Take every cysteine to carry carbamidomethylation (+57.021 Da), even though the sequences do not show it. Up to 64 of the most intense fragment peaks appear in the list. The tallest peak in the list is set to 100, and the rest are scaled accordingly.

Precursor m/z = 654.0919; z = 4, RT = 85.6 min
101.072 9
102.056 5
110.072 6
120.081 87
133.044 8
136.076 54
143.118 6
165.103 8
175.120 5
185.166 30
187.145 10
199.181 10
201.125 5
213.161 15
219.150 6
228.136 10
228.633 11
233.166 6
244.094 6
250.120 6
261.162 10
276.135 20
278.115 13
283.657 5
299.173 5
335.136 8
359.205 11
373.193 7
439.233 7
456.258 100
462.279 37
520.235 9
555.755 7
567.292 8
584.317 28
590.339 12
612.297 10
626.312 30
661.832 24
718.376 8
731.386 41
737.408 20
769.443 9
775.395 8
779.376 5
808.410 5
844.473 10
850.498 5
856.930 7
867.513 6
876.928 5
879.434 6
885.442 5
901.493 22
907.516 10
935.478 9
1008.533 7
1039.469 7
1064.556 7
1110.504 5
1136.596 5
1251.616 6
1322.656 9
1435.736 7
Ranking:
1) VLCALNHSLQDALNYGLFQPPSR - firm
PTMs: only the fixed ones; Chemical formula: C116H181N33O34S; Explained intensity: 77%; From protein: SH3 and multiple ankyrin repeat domains protein 3 (SHANK3, Q9BYB0); Protein's organism: Homo sapiens; Order not shown by the fragments: V1-L2, A4-H7, S8-L9, P21-S22
Labelled peaks: imm. Q at 101.072, imm. H at 110.072, imm. F at 120.081, imm. C(cam) at 133.044, imm. Y at 136.076, y(1) at 175.120, a(2) at 185.166, int. SL at 201.125, b(2) at 213.161, int. LN at 228.136, y(4)(2+) at 228.633, int. LF-CO at 233.166, int. QD at 244.094, int. NY-CO at 250.120, int. LF at 261.162, int. FQ at 276.135, int. NY at 278.115, y(5)-H2O(2+) at 283.657, int. ALN at 299.173, int. NYG at 335.136, y(3) at 359.205, b(3) at 373.193, y(4)-NH3 at 439.233, y(4) at 456.258, y(5)-NH3 at 567.292, y(5) at 584.317, b(11)(2+) at 626.312, b(12)(2+) at 661.832, b(13)(2+) at 718.376, y(6) at 731.386, b(14)(2+) at 775.395, b(7) at 808.410, y(7) at 844.473, b(15)(2+) at 856.930, b(16)-NH3(2+) at 876.928, b(16)(2+) at 885.442, y(8) at 901.493, b(9) at 1008.533, y(9) at 1064.556, b(10) at 1136.596, b(11) at 1251.616, b(12) at 1322.656, b(13) at 1435.736

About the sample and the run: The sample derives from Homo sapiens. Sample conditions: extract: whole proteome; method: triplex SILAC (light/medium/heavy), basic reversed-phase fractionation, Q Exactive; silac mix: light DMSO, medium lenalidomide 1 uM, heavy lenalidomide 10 uM; fraction: 13. The sample was digested using trypsin. Fragment ions were generated by HCD.